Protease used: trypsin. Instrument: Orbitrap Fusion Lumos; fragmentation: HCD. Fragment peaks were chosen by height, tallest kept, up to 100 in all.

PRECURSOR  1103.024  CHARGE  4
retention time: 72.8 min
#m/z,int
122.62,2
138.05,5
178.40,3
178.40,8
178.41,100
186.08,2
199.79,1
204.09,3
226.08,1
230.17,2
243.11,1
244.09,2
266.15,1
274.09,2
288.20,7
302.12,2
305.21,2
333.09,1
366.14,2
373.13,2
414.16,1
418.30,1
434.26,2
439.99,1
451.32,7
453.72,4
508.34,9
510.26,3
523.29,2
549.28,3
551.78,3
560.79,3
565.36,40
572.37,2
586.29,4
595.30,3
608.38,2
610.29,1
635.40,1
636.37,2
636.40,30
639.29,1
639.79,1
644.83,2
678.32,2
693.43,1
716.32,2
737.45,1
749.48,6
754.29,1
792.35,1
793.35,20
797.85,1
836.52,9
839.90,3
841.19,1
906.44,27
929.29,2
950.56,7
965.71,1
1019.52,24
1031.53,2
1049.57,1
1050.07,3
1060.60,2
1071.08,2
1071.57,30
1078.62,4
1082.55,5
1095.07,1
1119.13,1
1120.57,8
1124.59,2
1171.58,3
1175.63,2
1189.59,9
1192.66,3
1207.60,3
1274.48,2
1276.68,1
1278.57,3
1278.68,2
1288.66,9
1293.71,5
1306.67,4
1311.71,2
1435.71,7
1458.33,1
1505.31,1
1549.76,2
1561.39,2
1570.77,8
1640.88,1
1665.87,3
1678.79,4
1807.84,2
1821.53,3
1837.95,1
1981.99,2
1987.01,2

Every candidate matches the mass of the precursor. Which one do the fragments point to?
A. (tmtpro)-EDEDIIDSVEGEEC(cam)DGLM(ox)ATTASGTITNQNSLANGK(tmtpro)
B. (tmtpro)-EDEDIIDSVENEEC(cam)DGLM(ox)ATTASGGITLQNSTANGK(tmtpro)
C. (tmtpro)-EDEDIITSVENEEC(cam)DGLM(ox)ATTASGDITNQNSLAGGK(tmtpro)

Candidate C: (tmtpro)-EDEDIITSVENEEC(cam)DGLM(ox)ATTASGDITNQNSLAGGK(tmtpro). Matched b and y ions per candidate: 9 for A, 9 for B and 25 for C.

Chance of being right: 0.99
Annotated peaks:
y3 565.36
y4 636.40
b5 906.44
b6 1019.52
b4 793.35
b9-H2O 1288.66
y6 836.52
y2 508.34
b8-H2O 1189.59
b7 1120.57
y1 451.32
y7 950.56
b10 1435.71
y5 749.48
y10 1293.71
b9 1306.67
b12 1678.79
y8 1078.62
b8 1207.60
y14 1665.87
b2 549.28
y9 1192.66
b11 1549.76
int ENE 373.13
b1 434.26
int EN 244.09
y9-NH3 1175.63
b13 1807.84
tag ion 305.21
a9 1278.68
b3 678.32
int C(cam)DG 333.09
y16 1837.95
y10-NH3 1276.68
int NQ 243.11
int EN-H2O 226.08